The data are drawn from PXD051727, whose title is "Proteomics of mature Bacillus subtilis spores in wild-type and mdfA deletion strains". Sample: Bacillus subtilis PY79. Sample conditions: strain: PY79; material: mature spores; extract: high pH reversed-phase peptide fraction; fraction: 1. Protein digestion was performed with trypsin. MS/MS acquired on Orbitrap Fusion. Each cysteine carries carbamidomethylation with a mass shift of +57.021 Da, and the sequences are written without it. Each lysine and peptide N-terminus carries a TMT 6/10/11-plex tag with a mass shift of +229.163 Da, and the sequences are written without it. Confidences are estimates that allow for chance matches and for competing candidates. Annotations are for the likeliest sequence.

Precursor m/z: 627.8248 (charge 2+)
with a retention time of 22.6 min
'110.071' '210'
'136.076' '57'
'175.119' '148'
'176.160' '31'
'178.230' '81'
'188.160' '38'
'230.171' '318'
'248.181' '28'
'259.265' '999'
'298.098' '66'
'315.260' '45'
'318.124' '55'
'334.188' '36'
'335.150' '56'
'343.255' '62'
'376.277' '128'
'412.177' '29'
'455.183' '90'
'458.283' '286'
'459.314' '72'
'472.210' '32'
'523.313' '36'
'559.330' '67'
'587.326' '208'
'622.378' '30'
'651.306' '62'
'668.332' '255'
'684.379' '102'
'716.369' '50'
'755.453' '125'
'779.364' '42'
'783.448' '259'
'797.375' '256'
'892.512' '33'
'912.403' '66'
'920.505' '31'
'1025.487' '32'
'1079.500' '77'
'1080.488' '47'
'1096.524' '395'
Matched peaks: 175.119 y1 +R; 335.150 y2 +C; 472.210 y3 +H; 668.332 y5 +PV; 797.375 y6 +E; 912.403 y7 +D; 343.255 b1 +L; 458.283 b2 +D; 587.326 b3 +E; 684.379 b4 +P; 783.448 b5 +V; 920.505 b6 +H; 318.124 y2-NH3; 455.183 y3-NH3; 651.306 y5-NH3; 779.364 y6-H2O; 315.260 a1; 559.330 a3; 755.453 a5; 892.512 a6; 298.098 internal-HC; 334.188 internal-PVH; 110.071 imm. H; 230.171 intact tag
Assignment: LDEPVHCR
Probability correct: 0.99
Modified residues: only the fixed ones
Chemical formula: C50[13C]4H88N15[15N]O16S
Precursor mass error: -3.1 ppm
Organism: Bacillus subtilis
Precursor neutral mass: 1253.635 Da
Stretches of unproven order: none